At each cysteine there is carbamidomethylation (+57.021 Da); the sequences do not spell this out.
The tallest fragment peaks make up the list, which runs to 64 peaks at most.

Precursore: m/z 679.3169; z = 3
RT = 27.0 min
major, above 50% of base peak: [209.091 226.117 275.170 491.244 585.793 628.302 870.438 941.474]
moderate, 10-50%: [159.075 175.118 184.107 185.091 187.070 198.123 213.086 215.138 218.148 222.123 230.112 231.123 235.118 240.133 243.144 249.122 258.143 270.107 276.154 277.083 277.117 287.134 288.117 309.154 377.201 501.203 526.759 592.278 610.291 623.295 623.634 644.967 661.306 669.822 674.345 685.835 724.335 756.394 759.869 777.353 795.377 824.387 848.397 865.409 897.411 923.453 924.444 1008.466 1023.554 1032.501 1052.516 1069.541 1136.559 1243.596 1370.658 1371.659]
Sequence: NKM[Oxidation]EFSFSNSRW[Oxidation]LTEK, probability 0.35; alternatively another sequence or form, probability 0.65
Neutral mass: 2034.929 Da
Labelled peaks: 226.12: b2-NH3, 243.14: b2, 258.14: y2-H2O, 276.15: y2, 377.20: y3, 501.20: b4-H2O, 674.35: y5-H2O, 685.84: y11++, 865.41: y14-CH4SO++, 897.41: y14++, 1032.50: y8-NH3, 1136.56: y9, 1370.66: y11, 1371.66: y11 isotope

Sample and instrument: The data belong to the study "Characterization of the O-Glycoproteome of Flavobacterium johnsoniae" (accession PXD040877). This sample is of Flavobacterium johnsoniae UW101 origin. Peptides were produced with trypsin as the protease. The experiment used Orbitrap Fusion Lumos as its mass spectrometer.